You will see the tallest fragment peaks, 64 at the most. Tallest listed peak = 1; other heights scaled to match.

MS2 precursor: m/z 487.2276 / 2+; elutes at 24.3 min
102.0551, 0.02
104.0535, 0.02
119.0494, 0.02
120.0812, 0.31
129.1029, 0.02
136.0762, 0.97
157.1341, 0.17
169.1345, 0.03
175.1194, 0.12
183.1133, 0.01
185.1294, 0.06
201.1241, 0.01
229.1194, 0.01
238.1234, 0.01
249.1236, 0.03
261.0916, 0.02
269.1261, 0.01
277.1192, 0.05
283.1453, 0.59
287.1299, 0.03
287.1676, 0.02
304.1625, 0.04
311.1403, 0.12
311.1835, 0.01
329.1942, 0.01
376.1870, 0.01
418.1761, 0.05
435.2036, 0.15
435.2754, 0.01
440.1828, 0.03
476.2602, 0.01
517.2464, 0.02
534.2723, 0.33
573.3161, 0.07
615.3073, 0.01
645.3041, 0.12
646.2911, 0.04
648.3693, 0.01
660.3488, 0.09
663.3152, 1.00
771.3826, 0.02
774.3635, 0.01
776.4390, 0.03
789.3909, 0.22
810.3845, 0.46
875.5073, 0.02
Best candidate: YFEVMER (confidence 0.99)
Modified residues: none | Chemical formula: C44H64N10O13S | Mass error: +3.2 ppm | Intensity explained: 84% | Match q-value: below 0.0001 | Protein: Glycine--tRNA ligase beta subunit (glyS, A0A1M6A5V4) | Location: 205-211 | Measured neutral mass: 972.441 Da | Order not shown by the fragments: none
Peaks accounted for: y1 at 175.1194 | y2 at 304.1625 | y3 at 435.2036 | y4 at 534.2723 | y5 at 663.3152 | y6 at 810.3845 | b2 at 311.1403 | b3 at 440.1828 | y3-NH3 at 418.1761 | y4-NH3 at 517.2464 | y5-H2O at 645.3041 | y5-NH3 at 646.2911 | a2 at 283.1453 | EV-CO internal at 201.1241 | EV internal at 229.1194 | FE-CO internal at 249.1236 | ME internal at 261.0916 | FE internal at 277.1192 | FEV internal at 376.1870 | imm(E) at 102.0551 | imm(M) at 104.0535 | imm(F) at 120.0812 | imm(Y) at 136.0762

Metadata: The sample material stems from Desulfofundulus sp. TPOSR. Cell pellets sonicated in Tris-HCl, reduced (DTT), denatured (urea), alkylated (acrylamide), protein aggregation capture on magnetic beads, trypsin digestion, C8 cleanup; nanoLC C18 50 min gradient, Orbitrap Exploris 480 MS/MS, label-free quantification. Experimental condition: strain: TPOSR (DSM 110707); genome: GCF_011393055.1; material: cells; treatment: lactate (20 mM) as electron donor; time: mid-exponential phase. The protease here was trypsin. Instrument: Orbitrap Exploris 480 (fragmentation by HCD).